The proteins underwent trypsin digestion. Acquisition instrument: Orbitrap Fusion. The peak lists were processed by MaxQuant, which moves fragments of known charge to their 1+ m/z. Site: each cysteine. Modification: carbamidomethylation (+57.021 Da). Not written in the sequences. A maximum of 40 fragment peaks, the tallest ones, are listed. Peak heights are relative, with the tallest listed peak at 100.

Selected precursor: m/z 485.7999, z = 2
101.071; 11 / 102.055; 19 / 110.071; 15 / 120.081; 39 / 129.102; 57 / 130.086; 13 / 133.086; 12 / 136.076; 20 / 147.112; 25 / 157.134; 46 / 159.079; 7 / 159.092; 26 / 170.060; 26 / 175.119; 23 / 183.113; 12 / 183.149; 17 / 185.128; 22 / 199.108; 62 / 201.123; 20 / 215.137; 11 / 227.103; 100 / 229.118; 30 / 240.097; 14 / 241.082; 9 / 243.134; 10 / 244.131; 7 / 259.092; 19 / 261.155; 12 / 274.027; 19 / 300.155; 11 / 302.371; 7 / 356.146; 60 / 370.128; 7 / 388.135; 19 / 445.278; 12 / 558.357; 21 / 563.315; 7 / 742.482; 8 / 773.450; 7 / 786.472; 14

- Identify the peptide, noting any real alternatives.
  LDALIAINK
How sure: 0.99

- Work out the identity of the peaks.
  {"129.102": "y1-H2O", "130.086": "y1-NH3", "147.112": "y1", "201.123": "a2", "229.118": "b2", "244.131": "y2-NH3", "261.155": "y2", "300.155": "b3", "445.278": "y4", "558.357": "y5", "742.482": "y7"}

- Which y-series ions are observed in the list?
  y1, y2, y4, y5 and y7.

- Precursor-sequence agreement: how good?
  The theoretical value, m/z 485.8002, yields a relative error of -0.7 ppm.

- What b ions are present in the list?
  b2 and b3.

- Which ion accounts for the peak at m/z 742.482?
  The annotation at m/z 742.482 is y7, which stands for the last 7 residues (ALIAINK), charge 1+.